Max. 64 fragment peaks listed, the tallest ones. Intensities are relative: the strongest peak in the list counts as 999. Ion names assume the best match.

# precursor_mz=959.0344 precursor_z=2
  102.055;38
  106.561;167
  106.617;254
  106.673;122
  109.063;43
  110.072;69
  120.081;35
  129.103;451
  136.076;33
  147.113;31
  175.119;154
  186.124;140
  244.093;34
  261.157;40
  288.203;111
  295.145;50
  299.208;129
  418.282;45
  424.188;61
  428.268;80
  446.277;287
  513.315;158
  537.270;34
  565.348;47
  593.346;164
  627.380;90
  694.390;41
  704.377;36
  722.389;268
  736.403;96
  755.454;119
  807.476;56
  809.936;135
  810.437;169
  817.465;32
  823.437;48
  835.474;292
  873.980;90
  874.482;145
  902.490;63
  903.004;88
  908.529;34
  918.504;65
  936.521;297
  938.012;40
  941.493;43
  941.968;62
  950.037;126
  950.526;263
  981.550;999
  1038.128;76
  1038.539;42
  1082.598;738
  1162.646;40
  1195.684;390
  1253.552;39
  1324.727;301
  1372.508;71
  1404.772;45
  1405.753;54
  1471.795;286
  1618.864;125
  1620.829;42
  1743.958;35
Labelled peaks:
175.119  y1 +R
288.203  y2 +L
513.315  y4 +PQ
755.454  y6 +KN
981.550  y8 +PE
1082.598  y9 +T
1195.684  y10 +I
1324.727  y11 +E
1471.795  y12 +F
736.403  y12^2
1618.864  y13 +F
809.936  y13^2
873.980  y14^2 +K
902.490  y15^2 +G
299.208  b3 +LGK
446.277  b4 +F
593.346  b5 +F
722.389  b6 +E
835.474  b7 +I
936.521  b8 +T
428.268  b4-18
704.377  b6-18
817.465  b7-18
918.504  b8-18
418.282  a4
565.348  a5
694.390  a6
807.476  a7
908.529  a8
950.037  p-18^2
950.526  p-17^2
186.124  GK internal
295.145  FF internal
424.188  FFE internal
537.270  FFEI internal
102.055  Imm-E
120.081  Imm-F
810.437  y13^2 M+1
874.482  y14^2 M+1
Possible identities:
1. LGKFFEITPEKNPQLR | 99%
Modified residues: none
Calculated mass: 1916.0520 Da
Precursor error: +1.2 ppm
Matched intensity: 77%
Backbone bonds with an ion: 12 of 15
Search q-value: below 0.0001
Measured neutral mass: 1916.054 Da
Order not shown by the fragments: P9-E10, K11-N12, P13-Q14

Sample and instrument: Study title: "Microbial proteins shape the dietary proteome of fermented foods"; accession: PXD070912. Sample conditions: material: tempeh; extract: SDS lysate, S-Trap tryptic peptides. The protease used was trypsin. Mass spectrometer: Orbitrap Exploris 480. Fragmentation method: HCD.